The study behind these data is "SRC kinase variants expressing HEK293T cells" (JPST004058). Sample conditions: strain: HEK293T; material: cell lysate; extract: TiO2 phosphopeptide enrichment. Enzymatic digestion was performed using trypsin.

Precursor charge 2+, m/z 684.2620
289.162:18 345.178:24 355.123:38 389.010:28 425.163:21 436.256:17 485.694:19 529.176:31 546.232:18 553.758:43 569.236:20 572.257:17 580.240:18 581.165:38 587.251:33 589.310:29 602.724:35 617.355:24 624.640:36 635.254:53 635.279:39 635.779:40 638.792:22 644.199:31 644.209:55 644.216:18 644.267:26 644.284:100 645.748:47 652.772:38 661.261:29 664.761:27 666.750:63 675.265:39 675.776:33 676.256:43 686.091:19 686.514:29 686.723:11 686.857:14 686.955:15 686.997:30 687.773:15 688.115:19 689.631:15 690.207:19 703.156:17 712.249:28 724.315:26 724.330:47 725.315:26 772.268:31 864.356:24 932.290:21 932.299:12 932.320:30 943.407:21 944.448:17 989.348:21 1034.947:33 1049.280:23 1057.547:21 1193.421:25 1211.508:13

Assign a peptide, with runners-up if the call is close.
REY[Phospho]DQC[Carbamidomethyl]FNR
P(correct): 99%
Alternatives: -

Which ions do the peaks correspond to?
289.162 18 y2
345.178 24 unknown
355.123 38 unknown
389.010 28 unknown
425.163 21 unknown
436.256 17 unknown
485.694 19 unknown
529.176 31 b3
546.232 18 unknown
553.758 43 unknown
569.236 20 unknown
572.257 17 unknown
580.240 18 unknown
581.165 38 unknown
587.251 33 unknown
589.310 29 unknown
602.724 35 unknown
617.355 24 unknown
624.640 36 unknown
635.254 53 unknown
635.279 39 prec-H3PO4²⁺
635.779 40 prec-H3PO4²⁺ M+1
638.792 22 unknown
644.199 31 unknown
644.209 55 b4
644.216 18 unknown
644.267 26 unknown
644.284 100 unknown
645.748 47 unknown
652.772 38 unknown
661.261 29 unknown
664.761 27 unknown
666.750 63 unknown
675.265 39 prec-H2O²⁺
675.776 33 unknown
676.256 43 unknown
686.091 19 unknown
686.514 29 unknown
686.723 11 unknown
686.857 14 unknown
686.955 15 unknown
686.997 30 unknown
687.773 15 unknown
688.115 19 unknown
689.631 15 unknown
690.207 19 unknown
703.156 17 unknown
712.249 28 unknown
724.315 26 y5
724.330 47 unknown
725.315 26 unknown
772.268 31 b5
864.356 24 unknown
932.290 21 unknown
932.299 12 b6
932.320 30 unknown
943.407 21 unknown
944.448 17 unknown
989.348 21 unknown
1034.947 33 unknown
1049.280 23 unknown
1057.547 21 unknown
1193.421 25 b8
1211.508 13 unknown